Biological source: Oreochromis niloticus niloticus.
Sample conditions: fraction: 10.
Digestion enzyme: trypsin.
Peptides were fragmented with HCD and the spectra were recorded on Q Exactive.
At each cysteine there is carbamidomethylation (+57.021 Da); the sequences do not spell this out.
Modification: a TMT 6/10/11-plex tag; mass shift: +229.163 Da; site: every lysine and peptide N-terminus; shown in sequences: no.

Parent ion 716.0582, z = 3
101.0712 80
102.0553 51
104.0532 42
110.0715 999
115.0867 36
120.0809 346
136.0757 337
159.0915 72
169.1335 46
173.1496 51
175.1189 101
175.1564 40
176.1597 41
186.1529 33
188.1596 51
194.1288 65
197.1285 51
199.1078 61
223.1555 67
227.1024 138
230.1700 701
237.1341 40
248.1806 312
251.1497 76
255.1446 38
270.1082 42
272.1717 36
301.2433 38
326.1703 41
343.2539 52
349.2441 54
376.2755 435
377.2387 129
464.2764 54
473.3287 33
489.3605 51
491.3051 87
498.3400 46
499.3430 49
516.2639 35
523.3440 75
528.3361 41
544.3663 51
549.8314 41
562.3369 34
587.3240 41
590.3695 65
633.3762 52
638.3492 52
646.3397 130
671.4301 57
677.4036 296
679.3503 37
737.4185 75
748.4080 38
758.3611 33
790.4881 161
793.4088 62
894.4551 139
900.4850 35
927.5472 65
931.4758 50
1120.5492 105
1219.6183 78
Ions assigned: [(376.28, "y1 +K"), (491.31, "y2 +D"), (590.37, "y3 +V"), (677.40, "y4 +S"), (790.49, "y5 +L"), (927.55, "y6 +H"), (464.28, "y6++"), (377.24, "b1 +F"), (646.34, "b4 +PGD"), (793.41, "b5 +F"), (894.46, "b6 +T"), (1120.55, "b8 +PE"), (1219.62, "b9 +V"), (349.24, "a1"), (199.11, "int. TP"), (223.16, "int. HL-CO"), (227.10, "int. PE"), (237.13, "int. VH"), (251.15, "int. HL"), (270.11, "int. PGD"), (326.17, "int. PEV"), (102.06, "E immonium"), (110.07, "H immonium"), (120.08, "F immonium"), (230.17, "cleaved tag")]
Match: FPGDFTPEVHLSVDK, secure, 99%
Modifications: only the fixed ones
Monoisotopic mass: 2145.1512 Da
Precursor error: +0.7 ppm
Explained intensity: 64%
Bonds covered: 11 of 14
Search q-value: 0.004
Source protein: Hemoglobin subunit alpha-B (LOC109201896, A0A669CYL7)
Location: 258-272
Species: Oreochromis niloticus
Peptide ends: one end was not made by the enzyme